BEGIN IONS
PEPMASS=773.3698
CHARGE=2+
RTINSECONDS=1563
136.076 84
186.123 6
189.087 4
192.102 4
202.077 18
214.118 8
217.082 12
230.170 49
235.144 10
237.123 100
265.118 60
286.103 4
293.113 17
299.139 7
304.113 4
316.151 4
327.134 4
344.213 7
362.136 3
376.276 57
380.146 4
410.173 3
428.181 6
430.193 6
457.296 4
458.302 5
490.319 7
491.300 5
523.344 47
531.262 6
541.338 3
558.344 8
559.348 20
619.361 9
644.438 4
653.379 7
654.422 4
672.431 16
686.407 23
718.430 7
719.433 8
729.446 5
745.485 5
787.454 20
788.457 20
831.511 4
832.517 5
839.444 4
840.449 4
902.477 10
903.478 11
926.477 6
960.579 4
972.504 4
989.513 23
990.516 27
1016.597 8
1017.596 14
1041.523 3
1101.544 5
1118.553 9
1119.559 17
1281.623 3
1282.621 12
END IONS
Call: TYYESDTYFK[TMT6plex]
Confidence: 99%
Elemental formula: C70[13C]4H101N12[15N]O23 | Monoisotopic mass: 1544.7238 Da | Precursor error: +0.8 ppm | Intensity explained: 65% | Bond coverage: 8 of 9 | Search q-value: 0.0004 | Precursor neutral mass: 1544.725 Da
Peak annotations: immonium Y (136.076), ES-CO internal (189.087), ES internal (217.082), intact tag (230.170), a2 (237.123), b2 (265.118), SDT-H2O internal (286.103), YE internal (293.113), YY-CO internal (299.139), SDT internal (304.113), YY internal (327.134), YES-H2O internal (362.136), y1 (376.276), YES internal (380.146), b3-H2O (410.173), b3 (428.181), y2 (523.344), y3 (686.407), y4 (787.454), y5 (902.477), y6 (989.513), y6 isotope (990.516), y7 (1118.553), y8 (1281.623)

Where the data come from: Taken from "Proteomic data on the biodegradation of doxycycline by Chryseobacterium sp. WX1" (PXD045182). organism=Chryseobacterium sp. P567. The protease here was trypsin. For these measurements the instrument was Orbitrap Exploris 480 and fragmentation was done by HCD.